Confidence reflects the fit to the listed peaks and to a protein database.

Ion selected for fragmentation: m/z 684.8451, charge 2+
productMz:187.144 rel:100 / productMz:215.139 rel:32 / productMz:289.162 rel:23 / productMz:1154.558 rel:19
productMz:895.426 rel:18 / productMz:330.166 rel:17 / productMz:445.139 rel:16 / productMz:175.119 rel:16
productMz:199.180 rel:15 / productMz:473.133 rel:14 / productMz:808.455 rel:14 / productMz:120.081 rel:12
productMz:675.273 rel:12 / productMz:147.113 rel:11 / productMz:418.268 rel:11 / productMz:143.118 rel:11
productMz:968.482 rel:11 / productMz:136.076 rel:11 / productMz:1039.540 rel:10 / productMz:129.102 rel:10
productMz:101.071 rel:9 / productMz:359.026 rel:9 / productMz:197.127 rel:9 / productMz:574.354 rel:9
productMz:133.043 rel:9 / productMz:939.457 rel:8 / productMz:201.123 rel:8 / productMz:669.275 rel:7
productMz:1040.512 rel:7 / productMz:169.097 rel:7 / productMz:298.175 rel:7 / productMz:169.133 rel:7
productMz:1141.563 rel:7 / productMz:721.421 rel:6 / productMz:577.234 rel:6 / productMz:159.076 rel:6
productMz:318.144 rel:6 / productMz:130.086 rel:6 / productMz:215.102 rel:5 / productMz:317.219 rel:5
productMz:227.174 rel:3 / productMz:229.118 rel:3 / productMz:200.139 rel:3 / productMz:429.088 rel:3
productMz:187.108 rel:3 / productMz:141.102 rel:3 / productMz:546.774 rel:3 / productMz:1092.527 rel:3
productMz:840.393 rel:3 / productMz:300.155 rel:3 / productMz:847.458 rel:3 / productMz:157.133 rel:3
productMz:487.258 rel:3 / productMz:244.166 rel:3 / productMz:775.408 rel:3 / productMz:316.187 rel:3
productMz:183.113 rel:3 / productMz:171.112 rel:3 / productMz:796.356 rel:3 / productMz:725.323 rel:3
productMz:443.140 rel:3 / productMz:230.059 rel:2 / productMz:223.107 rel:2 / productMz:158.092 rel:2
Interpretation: TLDAC(cam)SFGVTGLK [0.99]
Calculated monoisotopic mass: 1367.6755 Da
Precursor error: +0.1 ppm
Explained intensity: 55%
Bonds covered: 9 of 12
Species: Homo sapiens
Residues whose order the peaks leave open: T1-L2, G8-V9, G11-L12
Marked peaks:
147.113 → y(1)
317.219 → y(3)
418.268 → y(4)
574.354 → y(6)
721.421 → y(7)
808.455 → y(8)
968.482 → y(9)
1039.540 → y(10)
1154.558 → y(11)
215.139 → b(2)
330.166 → b(3)
129.102 → y(1)-H2O
130.086 → y(1)-NH3
197.127 → b(2)-H2O
187.144 → a(2)
143.118 → internal-GL-CO
159.076 → internal-TG
171.112 → internal-GL
183.113 → internal-VT-H2O
201.123 → internal-VT
229.118 → internal-LD
300.155 → internal-LDA
120.081 → immonium F
133.043 → immonium C(cam)

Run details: The sample under study is from Homo sapiens. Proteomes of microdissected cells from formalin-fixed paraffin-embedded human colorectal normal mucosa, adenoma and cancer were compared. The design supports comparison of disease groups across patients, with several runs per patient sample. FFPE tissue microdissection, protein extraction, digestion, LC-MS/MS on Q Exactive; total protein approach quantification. Recorded for this sample: material: colorectal tissue, microdissected cells (FFPE); clinical group: adenoma. Fragmentation was done with HCD.